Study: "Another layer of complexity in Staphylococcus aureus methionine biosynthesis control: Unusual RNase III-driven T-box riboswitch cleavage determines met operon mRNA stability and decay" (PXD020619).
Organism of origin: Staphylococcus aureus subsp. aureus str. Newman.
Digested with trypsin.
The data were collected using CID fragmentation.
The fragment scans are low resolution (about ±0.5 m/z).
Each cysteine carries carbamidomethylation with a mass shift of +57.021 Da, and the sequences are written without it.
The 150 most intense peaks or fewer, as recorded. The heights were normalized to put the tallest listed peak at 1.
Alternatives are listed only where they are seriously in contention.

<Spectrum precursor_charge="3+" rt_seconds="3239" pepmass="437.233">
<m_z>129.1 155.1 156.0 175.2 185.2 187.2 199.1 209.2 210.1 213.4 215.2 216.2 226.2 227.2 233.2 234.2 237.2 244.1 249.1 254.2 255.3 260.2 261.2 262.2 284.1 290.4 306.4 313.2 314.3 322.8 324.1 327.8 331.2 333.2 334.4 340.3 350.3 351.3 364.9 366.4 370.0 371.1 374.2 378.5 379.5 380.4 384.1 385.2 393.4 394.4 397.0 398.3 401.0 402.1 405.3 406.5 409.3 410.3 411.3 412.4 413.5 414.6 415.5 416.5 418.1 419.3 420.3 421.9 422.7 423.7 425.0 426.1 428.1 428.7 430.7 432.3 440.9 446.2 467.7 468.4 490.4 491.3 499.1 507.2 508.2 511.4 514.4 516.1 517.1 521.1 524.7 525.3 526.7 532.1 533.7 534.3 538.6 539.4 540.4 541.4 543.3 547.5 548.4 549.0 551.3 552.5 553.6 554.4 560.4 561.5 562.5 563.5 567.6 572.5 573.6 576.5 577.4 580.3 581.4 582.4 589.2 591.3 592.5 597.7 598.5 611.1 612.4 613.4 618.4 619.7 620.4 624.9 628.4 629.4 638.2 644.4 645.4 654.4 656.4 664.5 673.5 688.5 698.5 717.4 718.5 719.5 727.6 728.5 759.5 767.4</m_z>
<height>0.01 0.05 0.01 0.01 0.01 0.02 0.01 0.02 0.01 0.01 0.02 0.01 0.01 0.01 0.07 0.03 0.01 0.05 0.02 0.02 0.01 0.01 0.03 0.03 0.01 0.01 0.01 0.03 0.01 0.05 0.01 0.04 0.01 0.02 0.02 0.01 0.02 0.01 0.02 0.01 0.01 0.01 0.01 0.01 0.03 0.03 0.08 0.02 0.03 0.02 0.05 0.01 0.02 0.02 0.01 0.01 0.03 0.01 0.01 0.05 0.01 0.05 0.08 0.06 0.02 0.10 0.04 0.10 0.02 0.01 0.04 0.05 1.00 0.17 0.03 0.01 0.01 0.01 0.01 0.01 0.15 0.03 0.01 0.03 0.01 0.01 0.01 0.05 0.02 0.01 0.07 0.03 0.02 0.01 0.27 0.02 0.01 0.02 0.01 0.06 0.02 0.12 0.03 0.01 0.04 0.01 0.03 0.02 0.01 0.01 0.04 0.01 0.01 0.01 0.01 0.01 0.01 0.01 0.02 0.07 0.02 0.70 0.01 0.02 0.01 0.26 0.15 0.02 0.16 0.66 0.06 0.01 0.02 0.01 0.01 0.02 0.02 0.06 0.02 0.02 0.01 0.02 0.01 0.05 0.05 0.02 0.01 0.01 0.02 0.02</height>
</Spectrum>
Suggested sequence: AGDSVILIDNHR
ID confidence: 99%
Alternatives: none found
PTMs: none; Molecular formula: C55H92N18O19; Share of listed intensity explained: 32%; Cleavages seen: 7 of 11; Precursor neutral mass: 1308.677 Da; Order taken from the database: V5-I6, D9-R12
Peak labels: 591.3 y10++, 619.7 y11++, 533.7 y9++, 611.1 y11-H2O++, 490.4 y8++, 541.4 y4, 654.4 y5, 244.1 b3, 767.4 y6